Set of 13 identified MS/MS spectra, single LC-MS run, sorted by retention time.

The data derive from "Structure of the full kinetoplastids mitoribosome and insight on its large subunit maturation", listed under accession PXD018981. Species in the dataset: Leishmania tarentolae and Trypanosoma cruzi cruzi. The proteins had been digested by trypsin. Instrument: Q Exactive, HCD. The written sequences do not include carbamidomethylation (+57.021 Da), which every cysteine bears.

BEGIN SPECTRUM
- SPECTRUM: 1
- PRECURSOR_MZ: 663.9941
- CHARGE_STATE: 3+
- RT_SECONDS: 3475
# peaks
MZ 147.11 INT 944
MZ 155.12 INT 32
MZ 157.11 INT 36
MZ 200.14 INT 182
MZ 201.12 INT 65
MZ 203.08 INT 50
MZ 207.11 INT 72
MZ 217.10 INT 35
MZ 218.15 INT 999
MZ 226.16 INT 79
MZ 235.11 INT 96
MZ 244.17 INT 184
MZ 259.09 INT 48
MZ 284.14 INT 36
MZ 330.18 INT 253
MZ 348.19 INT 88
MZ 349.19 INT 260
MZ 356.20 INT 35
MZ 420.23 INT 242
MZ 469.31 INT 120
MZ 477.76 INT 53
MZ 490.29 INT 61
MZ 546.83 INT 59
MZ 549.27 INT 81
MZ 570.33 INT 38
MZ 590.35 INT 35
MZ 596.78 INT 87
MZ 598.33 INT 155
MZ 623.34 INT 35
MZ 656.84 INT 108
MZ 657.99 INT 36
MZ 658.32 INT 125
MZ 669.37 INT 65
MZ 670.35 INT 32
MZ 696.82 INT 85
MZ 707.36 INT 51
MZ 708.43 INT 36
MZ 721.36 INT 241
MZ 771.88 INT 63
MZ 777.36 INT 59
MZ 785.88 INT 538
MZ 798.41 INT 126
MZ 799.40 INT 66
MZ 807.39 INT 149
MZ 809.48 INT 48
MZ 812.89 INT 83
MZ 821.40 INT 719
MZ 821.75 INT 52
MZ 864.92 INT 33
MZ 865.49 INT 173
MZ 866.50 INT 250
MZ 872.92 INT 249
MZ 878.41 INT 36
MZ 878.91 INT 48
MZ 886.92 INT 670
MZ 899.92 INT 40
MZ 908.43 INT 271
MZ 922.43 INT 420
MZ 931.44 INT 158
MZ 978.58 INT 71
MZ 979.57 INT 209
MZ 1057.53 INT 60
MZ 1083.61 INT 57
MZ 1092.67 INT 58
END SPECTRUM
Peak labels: 147.11 y(1)+, 218.15 y(2)+, 349.19 y(3)+, 420.23 y(4)+, 549.27 y(5)+, 596.78 y(10)++, 696.82 y(12)++, 356.20 b(3)+, 598.33 b(5)+, 669.37 b(6)+, 798.41 b(7)+, 477.76 b(8)++, 656.84 b(11)++, 721.36 b(12)++, 785.88 b(13)++, 821.40 b(14)++, 886.92 b(15)++, 922.43 b(16)++, 200.14 y(2)-H2O+, 201.12 y(2)-NH3+, 872.92 y(15)-H2O++, 908.43 y(16)-H2O++, 777.36 b(13)-NH3++, 812.89 b(14)-NH3++, 878.41 b(15)-NH3++, 570.33 a(5)+, 657.99 p-H2O+++, 658.32 p-NH3+++, 203.08 int. AM, 259.09 int. EE, 878.91 b(15)-NH3++ isotope
Putative peptide: RAQLEAERQTEEEAMAK - 0.99
Protein: Uncharacterized protein (LtaPh_1612200, A0A640KCQ4) | Observed mass: 1988.960 Da

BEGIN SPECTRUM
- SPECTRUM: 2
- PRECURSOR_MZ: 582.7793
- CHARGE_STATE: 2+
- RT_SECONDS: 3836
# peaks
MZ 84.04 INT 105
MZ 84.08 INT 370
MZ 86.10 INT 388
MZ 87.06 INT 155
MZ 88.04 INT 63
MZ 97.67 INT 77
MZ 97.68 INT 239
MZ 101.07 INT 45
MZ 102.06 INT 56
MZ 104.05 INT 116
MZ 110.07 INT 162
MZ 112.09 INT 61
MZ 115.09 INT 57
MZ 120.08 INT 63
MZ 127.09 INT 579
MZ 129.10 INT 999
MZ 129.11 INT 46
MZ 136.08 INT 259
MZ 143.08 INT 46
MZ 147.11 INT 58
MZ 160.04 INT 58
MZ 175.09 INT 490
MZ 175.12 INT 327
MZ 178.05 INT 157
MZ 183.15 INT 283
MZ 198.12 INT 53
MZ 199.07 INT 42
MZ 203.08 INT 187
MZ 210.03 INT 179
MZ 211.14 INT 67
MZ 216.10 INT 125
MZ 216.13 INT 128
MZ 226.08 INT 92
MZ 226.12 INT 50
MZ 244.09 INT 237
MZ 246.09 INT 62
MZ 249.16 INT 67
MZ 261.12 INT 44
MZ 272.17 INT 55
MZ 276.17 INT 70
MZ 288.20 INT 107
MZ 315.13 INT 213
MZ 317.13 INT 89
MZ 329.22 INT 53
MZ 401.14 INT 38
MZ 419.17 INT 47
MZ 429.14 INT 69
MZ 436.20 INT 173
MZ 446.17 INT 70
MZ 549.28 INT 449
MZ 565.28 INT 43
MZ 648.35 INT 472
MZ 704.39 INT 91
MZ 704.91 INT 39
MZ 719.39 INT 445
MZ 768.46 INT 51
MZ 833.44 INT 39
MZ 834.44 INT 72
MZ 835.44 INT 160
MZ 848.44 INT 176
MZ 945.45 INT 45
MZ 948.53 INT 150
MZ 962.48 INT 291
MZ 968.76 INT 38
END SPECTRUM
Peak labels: 175.12 y(1)+, 276.17 y(2)+, 436.20 y(3)+, 549.28 y(4)+, 648.35 y(5)+, 719.39 y(6)+, 848.44 y(7)+, 962.48 y(8)+, 203.08 b(2)+, 317.13 b(3)+, 446.17 b(4)+, 419.17 y(3)-NH3+, 945.45 y(8)-NH3+, 429.14 b(4)-NH3+, 175.09 a(2)+, 315.13 int. NEA, 84.04 Imm-E-H2O, 86.10 Imm-L/I, 87.06 Imm-N, 102.06 Imm-E, 104.05 Imm-M, 112.09 Imm-R-NH3, 129.11 Imm-R
Putative peptide: AMNEAVLCTR - 0.99
Protein: ATP-dependent RNA helicase, putative (LtaPh_1710900, A0A640KDJ4) | Observed mass: 1163.544 Da

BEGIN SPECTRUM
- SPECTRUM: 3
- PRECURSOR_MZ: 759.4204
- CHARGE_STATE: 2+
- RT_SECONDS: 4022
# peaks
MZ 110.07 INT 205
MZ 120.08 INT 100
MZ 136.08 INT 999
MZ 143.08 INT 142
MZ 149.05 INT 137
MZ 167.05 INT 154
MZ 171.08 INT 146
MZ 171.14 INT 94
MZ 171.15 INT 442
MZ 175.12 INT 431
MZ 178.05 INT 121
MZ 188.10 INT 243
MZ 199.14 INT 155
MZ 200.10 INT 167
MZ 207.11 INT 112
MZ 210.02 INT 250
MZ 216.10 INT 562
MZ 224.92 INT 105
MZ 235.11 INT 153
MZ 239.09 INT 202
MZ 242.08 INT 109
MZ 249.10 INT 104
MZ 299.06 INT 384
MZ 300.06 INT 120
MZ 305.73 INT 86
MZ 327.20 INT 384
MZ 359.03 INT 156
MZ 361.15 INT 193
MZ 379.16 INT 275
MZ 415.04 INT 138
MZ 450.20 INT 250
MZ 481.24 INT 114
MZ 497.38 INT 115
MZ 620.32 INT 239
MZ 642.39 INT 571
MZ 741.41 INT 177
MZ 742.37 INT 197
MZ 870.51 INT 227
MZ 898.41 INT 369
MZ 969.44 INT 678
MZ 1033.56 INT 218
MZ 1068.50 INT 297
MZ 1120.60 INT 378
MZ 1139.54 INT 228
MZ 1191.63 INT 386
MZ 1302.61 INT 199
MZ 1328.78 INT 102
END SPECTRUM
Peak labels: 175.12 y(1)+, 642.39 y(5)+, 870.51 y(7)+, 1033.56 y(8)+, 1120.60 y(9)+, 1191.63 y(10)+, 199.14 b(2)+, 327.20 b(3)+, 171.15 a(2)+, 450.20 int. QASY, 136.08 Imm-Y
Putative peptide: VVQASYEVPIEKR - 0.99
Protein: Succinyl-CoA:3-ketoacid-coenzyme A transferase (LtaPh_3325600, A0A640KWV1) | Observed mass: 1516.826 Da

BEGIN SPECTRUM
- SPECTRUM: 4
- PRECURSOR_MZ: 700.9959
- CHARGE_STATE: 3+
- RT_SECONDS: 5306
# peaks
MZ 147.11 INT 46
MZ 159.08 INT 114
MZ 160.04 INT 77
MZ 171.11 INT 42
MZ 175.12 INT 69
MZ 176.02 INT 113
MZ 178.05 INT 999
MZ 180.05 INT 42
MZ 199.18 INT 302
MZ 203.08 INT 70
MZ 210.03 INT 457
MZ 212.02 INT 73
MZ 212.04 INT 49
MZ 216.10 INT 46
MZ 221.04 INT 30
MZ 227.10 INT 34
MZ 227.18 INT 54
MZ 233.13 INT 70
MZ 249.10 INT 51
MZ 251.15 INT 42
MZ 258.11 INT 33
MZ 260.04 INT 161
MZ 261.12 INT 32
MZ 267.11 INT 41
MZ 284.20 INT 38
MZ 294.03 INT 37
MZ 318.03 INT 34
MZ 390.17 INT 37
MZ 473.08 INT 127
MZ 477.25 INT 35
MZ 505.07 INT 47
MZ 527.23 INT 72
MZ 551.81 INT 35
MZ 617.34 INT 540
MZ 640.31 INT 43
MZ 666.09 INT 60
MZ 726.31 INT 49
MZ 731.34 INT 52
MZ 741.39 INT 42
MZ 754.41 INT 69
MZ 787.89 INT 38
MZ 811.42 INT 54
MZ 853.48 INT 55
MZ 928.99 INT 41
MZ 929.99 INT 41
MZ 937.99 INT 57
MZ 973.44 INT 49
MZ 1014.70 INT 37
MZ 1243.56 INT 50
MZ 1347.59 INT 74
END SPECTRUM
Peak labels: 175.12 y(1)+, 617.34 y(5)+, 754.41 y(6)+, 811.42 y(7)+, 1243.56 y(11)+, 731.34 y(13)++, 787.89 y(14)++, 261.12 b(2)+, 390.17 b(3)+, 527.23 b(4)+, 640.31 b(5)+, 973.44 b(8)+, 1347.59 b(12)+, 233.13 a(2)+
Putative peptide: YPEHLFADESTGHPIMTR - 0.99
Protein: Uncharacterized protein (LtaPh_0304900, A0A640KCT2) | Observed mass: 2099.966 Da

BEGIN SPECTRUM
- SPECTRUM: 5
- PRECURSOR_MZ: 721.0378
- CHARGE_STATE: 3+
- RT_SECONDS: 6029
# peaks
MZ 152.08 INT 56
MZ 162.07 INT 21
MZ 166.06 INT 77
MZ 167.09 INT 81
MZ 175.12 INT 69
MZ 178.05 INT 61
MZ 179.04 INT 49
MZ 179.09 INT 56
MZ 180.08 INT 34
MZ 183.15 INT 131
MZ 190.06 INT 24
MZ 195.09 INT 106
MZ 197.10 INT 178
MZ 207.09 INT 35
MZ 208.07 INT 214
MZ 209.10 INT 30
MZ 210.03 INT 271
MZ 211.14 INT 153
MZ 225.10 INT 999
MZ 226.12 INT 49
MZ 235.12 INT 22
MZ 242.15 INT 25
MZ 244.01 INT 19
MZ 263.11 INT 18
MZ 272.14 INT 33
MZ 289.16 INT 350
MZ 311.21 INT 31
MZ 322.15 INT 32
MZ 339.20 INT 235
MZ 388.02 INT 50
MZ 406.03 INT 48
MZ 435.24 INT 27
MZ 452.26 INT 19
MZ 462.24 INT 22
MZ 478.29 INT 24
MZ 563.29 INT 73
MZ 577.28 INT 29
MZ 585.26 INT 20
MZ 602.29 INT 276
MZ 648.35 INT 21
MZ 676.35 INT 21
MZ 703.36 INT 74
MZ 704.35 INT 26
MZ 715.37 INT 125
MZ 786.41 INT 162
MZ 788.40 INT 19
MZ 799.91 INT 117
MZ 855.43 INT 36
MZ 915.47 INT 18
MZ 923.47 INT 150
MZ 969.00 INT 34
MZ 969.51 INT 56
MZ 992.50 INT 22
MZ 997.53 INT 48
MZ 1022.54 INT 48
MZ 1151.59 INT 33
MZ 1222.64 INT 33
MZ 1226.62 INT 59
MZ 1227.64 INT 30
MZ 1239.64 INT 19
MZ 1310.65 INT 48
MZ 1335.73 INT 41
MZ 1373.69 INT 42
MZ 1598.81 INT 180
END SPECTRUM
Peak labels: 175.12 y(1)+, 289.16 y(2)+, 602.29 y(5)+, 715.37 y(6)+, 786.41 y(7)+, 923.47 y(8)+, 462.24 y(8)++, 1022.54 y(9)+, 1226.62 y(11)+, 1373.69 y(12)+, 1598.81 y(14)+, 799.91 y(14)++, 969.00 y(17)++, 225.10 b(2)+, 322.15 b(3)+, 435.24 b(4)+, 563.29 b(5)+, 788.40 b(7)+, 992.50 b(9)+, 272.14 y(2)-NH3+, 585.26 y(5)-NH3+, 1151.59 y(10)-H2O+, 855.43 y(15)-NH3++, 207.09 b(2)-H2O+, 197.10 a(2)+, 183.15 int. PL-CO, 209.10 int. HA, 211.14 int. PL, 226.12 int. QP, 235.12 int. HP, 242.15 int. LQ, 339.20 int. PLQ, 577.28 int. PQFGF, 676.35 int. PQFGFV
Putative peptide: SHPLQPQFGFVHALPTDNR - 0.99
Protein: Uncharacterized protein (LtaPh_3662100, A0A640KXH3) | Observed mass: 2160.092 Da

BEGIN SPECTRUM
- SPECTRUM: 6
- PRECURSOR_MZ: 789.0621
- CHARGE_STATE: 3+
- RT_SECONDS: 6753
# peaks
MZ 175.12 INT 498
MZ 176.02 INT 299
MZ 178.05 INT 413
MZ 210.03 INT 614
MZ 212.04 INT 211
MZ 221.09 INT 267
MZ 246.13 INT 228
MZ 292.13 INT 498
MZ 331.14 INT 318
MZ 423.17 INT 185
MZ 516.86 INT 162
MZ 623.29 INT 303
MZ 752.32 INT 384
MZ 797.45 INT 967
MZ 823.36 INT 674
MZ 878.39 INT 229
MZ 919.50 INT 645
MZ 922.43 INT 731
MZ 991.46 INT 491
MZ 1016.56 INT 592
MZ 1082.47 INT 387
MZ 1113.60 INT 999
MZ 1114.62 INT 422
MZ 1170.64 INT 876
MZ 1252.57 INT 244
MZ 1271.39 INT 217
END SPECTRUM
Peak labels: 175.12 y(1)+, 919.50 y(8)+, 1016.56 y(9)+, 1113.60 y(10)+, 1170.64 y(11)+, 623.29 b(6)+, 752.32 b(7)+, 823.36 b(8)+, 922.43 b(9)+, 1082.47 b(10)+, 1252.57 b(12)+, 331.14 int. AVC
Putative peptide: HVAEADEAVCIGPPPAVNSYLR - 0.90
Protein: Methylcrotonoyl-coa carboxylase biotinylated subunitprotein-like protein (LtaPh_3136200, A0A640KPA4) | Observed mass: 2364.164 Da

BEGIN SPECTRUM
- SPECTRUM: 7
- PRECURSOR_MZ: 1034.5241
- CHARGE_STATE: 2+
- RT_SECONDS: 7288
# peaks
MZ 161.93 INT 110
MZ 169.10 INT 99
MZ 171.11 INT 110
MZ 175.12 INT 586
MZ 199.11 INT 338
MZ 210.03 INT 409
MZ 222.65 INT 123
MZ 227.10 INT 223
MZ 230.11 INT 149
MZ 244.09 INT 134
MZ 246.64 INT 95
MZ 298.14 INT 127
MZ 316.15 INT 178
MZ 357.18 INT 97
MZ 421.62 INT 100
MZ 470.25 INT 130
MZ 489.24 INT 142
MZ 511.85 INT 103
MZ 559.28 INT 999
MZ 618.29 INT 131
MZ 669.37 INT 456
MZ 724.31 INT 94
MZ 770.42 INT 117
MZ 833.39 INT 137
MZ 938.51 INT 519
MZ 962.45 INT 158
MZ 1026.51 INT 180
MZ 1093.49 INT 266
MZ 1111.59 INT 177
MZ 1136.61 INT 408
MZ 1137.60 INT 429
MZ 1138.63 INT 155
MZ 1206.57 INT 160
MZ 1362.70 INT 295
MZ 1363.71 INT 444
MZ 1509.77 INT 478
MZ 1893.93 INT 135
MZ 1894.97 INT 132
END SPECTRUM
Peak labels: 175.12 y(1)+, 489.24 y(4)+, 618.29 y(5)+, 1509.77 y(12)+, 559.28 b(5)+, 1111.59 b(9)+, 1893.93 b(16)+, 298.14 int. TVD-H2O, 316.15 int. TVD
Putative peptide: RSTVDLLYYPLEENAER - 0.90
Protein: Uncharacterized protein (LtaPh_1513400, A0A640KIL4) | Observed mass: 2067.034 Da

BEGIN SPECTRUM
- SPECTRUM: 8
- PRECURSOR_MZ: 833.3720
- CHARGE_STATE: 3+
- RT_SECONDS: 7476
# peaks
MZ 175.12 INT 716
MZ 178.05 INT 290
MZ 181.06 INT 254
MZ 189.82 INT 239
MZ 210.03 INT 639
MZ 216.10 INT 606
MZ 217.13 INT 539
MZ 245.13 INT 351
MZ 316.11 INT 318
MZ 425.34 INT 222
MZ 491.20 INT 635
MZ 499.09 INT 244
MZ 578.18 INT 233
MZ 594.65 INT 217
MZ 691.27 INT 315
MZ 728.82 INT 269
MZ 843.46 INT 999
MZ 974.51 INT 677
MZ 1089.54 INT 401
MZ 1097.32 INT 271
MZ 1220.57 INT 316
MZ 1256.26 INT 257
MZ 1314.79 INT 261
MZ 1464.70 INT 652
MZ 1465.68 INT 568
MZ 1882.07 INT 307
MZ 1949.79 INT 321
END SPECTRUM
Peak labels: 175.12 y(1)+, 843.46 y(7)+, 974.51 y(8)+, 1089.54 y(9)+, 1220.57 y(10)+, 1464.70 y(12)+, 216.10 b(2)+, 1949.79 b(17)-H2O+, 217.13 int. PF-CO, 245.13 int. PF, 316.11 int. DEA, 491.20 int. PFMD
Putative peptide: SQDM[+15.9949]DEALQPFMDMPQSLKDR - 0.90
Protein: Chromosome passenger complex (CPC) protein INCENP N terminal (LtaPh_3539500, A0A640KUY9) | Observed mass: 2497.094 Da

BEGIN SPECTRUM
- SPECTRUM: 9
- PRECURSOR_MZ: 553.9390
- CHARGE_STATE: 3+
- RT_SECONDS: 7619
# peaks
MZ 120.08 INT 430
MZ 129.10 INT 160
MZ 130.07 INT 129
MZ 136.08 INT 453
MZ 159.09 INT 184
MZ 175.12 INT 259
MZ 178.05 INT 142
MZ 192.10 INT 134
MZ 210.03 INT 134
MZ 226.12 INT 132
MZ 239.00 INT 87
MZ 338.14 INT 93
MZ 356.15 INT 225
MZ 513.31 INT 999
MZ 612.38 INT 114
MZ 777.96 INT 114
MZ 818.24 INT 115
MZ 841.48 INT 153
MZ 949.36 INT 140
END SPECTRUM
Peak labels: 175.12 y(1)+, 513.31 y(4)+, 612.38 y(5)+, 949.36 b(7)+, 226.12 int. PQ, 356.15 int. EPE, 136.08 Imm-Y, 159.09 Imm-W
Putative peptide: WDYEPEEVVPQLR - 0.90
Protein: Uncharacterized protein (LtaPh_3629800, A0A640KV11) | Observed mass: 1658.795 Da

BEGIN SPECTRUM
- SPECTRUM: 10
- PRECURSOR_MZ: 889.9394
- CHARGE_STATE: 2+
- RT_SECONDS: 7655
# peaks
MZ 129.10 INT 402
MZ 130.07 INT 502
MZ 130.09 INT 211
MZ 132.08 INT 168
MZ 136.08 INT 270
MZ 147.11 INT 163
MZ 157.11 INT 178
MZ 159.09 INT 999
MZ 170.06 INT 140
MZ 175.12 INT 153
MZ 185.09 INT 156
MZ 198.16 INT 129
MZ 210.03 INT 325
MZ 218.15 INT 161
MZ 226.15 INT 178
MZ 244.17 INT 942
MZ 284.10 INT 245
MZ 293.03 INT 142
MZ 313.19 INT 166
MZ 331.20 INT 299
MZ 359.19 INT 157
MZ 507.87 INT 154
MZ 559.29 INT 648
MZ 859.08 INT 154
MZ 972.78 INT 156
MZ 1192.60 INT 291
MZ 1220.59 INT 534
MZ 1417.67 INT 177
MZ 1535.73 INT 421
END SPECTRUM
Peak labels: 147.11 y(1)+, 244.17 y(2)+, 331.20 y(3)+, 559.29 y(5)+, 1220.59 b(10)+, 1535.73 b(13)+, 129.10 y(1)-H2O+, 130.09 y(1)-NH3+, 226.15 y(2)-H2O+, 313.19 y(3)-H2O+, 1192.60 a(10)+, 185.09 int. SP, 159.09 Imm-W
Putative peptide: RWALSDNFMVPMSPK - 0.90
Protein: Uncharacterized protein (LtaPh_1301300, A0A640KC34) | Observed mass: 1777.864 Da

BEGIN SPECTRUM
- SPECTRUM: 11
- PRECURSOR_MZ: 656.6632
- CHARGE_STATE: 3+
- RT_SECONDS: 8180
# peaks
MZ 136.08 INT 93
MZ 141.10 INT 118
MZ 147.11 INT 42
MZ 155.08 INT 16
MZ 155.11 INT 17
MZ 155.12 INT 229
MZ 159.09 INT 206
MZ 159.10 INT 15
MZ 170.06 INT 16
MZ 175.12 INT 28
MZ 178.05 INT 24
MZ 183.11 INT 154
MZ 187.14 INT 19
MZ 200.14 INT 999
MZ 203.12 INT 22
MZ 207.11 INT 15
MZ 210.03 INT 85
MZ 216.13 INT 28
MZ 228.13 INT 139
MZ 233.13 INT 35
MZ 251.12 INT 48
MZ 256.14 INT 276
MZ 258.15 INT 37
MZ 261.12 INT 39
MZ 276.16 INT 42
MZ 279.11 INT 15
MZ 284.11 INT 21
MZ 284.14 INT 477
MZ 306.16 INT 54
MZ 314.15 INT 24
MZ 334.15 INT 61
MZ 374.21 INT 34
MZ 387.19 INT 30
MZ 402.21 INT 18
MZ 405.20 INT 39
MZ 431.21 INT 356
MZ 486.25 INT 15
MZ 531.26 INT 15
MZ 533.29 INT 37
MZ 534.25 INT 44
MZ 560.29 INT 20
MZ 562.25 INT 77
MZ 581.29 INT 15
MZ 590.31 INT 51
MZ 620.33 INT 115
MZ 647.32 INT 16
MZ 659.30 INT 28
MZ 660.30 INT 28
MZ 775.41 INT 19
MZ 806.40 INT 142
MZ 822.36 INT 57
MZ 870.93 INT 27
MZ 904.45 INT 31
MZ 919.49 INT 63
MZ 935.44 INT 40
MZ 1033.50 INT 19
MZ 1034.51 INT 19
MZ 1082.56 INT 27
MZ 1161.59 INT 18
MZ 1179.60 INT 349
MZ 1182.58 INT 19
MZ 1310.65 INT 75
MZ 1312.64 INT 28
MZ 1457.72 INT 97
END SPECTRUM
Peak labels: 147.11 y(1)+, 276.16 y(2)+, 405.20 y(3)+, 533.29 y(4)+, 620.33 y(5)+, 806.40 y(6)+, 919.49 y(7)+, 1082.56 y(8)+, 1179.60 y(9)+, 590.31 y(9)++, 1310.65 y(10)+, 1457.72 y(11)+, 870.93 y(13)++, 228.13 b(2)+, 258.15 y(2)-H2O+, 387.19 y(3)-H2O+, 1161.59 y(9)-H2O+, 200.14 a(2)+, 216.13 int. SK, 233.13 int. PY-CO, 251.12 int. FM-CO, 256.14 int. PW-CO, 261.12 int. PY, 279.11 int. FM, 284.14 int. PW, 306.16 int. WF-CO, 334.15 int. WF, 374.21 int. PYL, 402.21 int. WSK, 431.21 int. PWF, 531.26 int. WSKE, 560.29 int. PYLW, 562.25 int. PWFM, 647.32 int. PYLWS, 659.30 int. PWFMP, 775.41 int. PYLWSK, 822.36 int. PWFMPY, 136.08 Imm-Y, 159.09 Imm-W
Putative peptide: NIPWFMPYLWSKEEK - 0.99
Protein: Uncharacterized protein (LtaPh_3654300, A0A640KW84) | Observed mass: 1966.968 Da

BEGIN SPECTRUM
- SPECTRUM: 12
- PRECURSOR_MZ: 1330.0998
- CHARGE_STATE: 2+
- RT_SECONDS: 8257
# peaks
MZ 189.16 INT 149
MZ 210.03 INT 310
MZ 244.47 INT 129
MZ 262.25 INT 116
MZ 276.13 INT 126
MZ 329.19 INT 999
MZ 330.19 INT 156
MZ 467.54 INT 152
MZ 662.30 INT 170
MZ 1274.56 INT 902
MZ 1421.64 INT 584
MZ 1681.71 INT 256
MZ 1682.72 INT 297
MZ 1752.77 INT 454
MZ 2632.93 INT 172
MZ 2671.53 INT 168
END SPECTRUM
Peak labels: 329.19 y(3)+, 662.30 y(6)+, 1274.56 y(12)+, 1421.64 y(13)+, 1681.71 y(15)+, 1752.77 y(16)+, 276.13 int. FQ, 1682.72 y(15)+ isotope
Putative peptide: LSNMSFQVAEMFPEVTEGMSDGPR - 0.90
Protein: Uncharacterized protein (LtaPh_2800100, A0A640KJM6) | Observed mass: 2658.185 Da

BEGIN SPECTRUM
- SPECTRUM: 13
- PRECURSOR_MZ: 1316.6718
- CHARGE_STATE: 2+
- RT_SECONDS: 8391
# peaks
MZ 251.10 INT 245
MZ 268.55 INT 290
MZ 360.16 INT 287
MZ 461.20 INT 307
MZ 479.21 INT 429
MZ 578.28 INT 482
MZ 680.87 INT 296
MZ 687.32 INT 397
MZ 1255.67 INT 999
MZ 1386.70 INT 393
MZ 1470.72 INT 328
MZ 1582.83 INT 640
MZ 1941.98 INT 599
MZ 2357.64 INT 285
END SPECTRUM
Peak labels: 1255.67 y(13)+, 1386.70 y(14)+, 1582.83 y(16)+, 1941.98 y(19)+, 251.10 b(2)+, 479.21 b(4)+, 578.28 b(5)+, 687.32 y(7)-NH3+, 461.20 b(4)-H2O+, 360.16 int. PFD
Putative peptide: SYLDVLPFDPVMPIGNVADAAQATK - 0.90
Protein: Uncharacterized protein (LtaPh_3538400, A0A640KV72) | Observed mass: 2631.329 Da